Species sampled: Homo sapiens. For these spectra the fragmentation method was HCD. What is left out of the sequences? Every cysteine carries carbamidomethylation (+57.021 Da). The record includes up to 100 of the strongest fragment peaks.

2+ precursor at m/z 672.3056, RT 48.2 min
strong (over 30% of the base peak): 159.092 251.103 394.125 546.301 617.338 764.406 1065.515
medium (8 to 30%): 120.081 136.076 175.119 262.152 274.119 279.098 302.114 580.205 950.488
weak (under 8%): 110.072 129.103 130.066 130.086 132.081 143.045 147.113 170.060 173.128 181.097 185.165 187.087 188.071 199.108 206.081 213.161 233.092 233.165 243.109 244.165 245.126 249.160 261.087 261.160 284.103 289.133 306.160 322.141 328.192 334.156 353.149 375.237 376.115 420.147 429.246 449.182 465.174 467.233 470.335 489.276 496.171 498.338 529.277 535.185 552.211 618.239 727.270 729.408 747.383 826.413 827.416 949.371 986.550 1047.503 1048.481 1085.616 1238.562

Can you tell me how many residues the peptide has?
11 residues.

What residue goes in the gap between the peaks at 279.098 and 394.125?
The residue mass of aspartate (D) is 115.027, which matches the gap of 115.027.

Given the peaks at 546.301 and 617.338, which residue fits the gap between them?
Peak-to-peak difference 71.037; matches alanine (A), residue mass 71.037.

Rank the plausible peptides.
- DYDWFAGNISR, probability 99%

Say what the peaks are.
imm(F) (120.081), imm(Y) (136.076), imm(W) (159.092), y1 (175.119), int(AGN) (243.109), y2-NH3 (245.126), a2 (251.103), b2-H2O (261.087), y2 (262.152), int(DW-CO) (274.119), b2 (279.098), int(DW) (302.114), int(WF-CO) (306.160), int(WF) (334.156), y3 (375.237), b3-H2O (376.115), b3 (394.125), int(DWF) (449.182), int(YDW) (465.174), y8-NH3++ (467.233), y4 (489.276), y5-NH3 (529.277), y5 (546.301), a4 (552.211), b4 (580.205), y6 (617.338), b5 (727.270), y7-NH3 (747.383), y7 (764.406), y8 (950.488), y9-H2O (1047.503), y9-NH3 (1048.481), y9 (1065.515)

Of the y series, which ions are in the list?
y1, y2, y3, y4, y5, y6, y7, y8 and y9.

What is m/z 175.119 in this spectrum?
The ion observed at m/z 175.119 is y1. It represents the last residue (R), charge 1+.

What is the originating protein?
Cytoplasmic tyrosine-protein kinase BMX (BMX, P51813), residues 293 to 303.

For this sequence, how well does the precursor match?
Taking 672.3044 as the calculated m/z, the error equals +1.8 ppm.